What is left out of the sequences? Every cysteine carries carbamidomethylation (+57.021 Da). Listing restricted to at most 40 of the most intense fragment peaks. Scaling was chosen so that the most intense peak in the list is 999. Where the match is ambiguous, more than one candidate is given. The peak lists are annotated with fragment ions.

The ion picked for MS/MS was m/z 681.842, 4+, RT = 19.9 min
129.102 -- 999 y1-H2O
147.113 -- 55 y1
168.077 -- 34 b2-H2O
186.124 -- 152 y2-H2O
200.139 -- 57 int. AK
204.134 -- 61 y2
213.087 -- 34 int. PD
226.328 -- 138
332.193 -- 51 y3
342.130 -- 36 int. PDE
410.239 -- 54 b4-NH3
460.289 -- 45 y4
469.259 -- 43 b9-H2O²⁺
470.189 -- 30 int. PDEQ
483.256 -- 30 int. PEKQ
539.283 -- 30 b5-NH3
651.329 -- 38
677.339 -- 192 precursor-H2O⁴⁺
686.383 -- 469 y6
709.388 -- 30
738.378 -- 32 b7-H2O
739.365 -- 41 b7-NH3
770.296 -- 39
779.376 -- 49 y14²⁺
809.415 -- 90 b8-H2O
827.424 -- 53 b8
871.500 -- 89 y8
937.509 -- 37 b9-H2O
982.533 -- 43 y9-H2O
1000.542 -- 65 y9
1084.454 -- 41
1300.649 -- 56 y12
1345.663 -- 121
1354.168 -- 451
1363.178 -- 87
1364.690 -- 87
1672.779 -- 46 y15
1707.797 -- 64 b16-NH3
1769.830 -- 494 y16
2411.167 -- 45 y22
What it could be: {"QGKLEEAAKPDEQGQDEGKPEKQGK": "very high"}
Mods: none
Molecular formula: C113H186N34O44
Explained intensity: 78%
Protein match: Transcription elongation factor A like 3 (Tceal6, M0RBL8)
Species: Rattus norvegicus
Measured neutral mass: 2723.339 Da
Residues whose order the peaks leave open: Q1-K3, L4-A8, E12-Q13, G14-D16, G18-K19, P20-E21

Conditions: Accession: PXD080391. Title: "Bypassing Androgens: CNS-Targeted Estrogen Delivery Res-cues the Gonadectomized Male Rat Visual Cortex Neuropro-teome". Derived from Rattus norvegicus. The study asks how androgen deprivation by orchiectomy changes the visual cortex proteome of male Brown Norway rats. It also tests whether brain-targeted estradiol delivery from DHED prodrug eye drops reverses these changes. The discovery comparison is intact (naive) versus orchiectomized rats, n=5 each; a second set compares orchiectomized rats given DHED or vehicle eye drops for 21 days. Conditions of this sample: strain: Brown Norway; material: visual cortex. Digest: trypsin. Source instrument: Orbitrap Exploris 480.